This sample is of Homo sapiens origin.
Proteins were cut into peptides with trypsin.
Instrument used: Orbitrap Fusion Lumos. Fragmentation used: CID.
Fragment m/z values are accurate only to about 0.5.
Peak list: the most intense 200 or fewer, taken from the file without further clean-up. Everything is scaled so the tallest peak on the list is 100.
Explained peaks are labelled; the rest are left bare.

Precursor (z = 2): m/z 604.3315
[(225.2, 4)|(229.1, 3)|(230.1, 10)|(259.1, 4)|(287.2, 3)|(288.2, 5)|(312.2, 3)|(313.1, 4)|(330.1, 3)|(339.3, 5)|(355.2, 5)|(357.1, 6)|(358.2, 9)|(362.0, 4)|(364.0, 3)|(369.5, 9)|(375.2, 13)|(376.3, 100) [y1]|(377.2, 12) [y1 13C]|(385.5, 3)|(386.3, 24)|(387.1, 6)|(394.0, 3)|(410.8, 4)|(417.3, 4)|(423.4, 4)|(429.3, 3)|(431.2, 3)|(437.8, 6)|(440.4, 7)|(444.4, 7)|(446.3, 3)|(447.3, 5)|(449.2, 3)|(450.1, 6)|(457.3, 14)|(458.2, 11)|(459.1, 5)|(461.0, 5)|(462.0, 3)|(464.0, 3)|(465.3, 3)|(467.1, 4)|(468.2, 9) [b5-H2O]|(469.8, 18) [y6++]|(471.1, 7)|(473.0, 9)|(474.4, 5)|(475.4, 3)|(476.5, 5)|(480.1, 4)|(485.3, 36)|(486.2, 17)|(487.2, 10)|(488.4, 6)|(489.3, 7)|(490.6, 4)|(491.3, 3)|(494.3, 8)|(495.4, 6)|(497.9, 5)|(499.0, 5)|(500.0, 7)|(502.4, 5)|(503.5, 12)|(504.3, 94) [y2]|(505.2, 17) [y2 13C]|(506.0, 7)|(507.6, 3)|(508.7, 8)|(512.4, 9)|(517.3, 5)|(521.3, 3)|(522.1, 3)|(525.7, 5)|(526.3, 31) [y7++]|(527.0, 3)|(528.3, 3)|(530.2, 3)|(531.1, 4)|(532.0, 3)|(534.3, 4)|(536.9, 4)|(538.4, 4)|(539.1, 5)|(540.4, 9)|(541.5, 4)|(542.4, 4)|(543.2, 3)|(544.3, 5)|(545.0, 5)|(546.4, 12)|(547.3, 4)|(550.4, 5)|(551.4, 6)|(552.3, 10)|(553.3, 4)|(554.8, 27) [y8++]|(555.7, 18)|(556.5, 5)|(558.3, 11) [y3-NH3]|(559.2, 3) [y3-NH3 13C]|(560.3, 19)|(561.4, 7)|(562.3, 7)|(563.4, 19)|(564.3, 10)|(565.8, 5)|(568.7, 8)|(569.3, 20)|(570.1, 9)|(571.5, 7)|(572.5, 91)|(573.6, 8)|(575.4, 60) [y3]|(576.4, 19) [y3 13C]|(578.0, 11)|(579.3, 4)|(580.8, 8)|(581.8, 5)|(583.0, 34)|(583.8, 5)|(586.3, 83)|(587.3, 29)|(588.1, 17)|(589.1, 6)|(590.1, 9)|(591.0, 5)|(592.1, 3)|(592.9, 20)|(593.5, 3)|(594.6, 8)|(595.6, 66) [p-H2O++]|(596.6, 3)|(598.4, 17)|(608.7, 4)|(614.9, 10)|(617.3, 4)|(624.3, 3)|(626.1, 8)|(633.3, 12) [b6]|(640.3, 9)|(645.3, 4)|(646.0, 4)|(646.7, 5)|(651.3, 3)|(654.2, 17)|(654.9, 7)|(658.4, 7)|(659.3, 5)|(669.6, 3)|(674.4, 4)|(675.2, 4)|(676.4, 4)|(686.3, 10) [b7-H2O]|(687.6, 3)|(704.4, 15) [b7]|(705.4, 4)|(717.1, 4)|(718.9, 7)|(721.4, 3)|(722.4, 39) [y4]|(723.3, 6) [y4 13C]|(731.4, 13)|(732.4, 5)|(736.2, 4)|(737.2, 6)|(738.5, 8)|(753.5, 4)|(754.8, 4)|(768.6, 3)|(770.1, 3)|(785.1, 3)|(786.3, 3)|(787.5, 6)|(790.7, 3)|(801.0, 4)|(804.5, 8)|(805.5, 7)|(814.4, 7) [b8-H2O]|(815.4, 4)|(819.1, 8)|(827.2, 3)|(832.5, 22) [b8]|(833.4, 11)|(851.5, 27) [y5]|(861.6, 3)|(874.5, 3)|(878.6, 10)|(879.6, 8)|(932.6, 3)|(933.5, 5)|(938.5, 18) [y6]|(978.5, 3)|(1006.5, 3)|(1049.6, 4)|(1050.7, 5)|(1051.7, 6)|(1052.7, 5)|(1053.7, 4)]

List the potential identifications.
VGLSEM[Oxidation]AQK[TMT6plex], secure

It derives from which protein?
ATPase family gene 2 protein homolog A (AFG2A, Q8NB90), residues 111 to 119.

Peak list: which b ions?
b6, b7 and b8.

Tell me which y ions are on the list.
y1, y2, y3, y4, y5, y6, y7 and y8.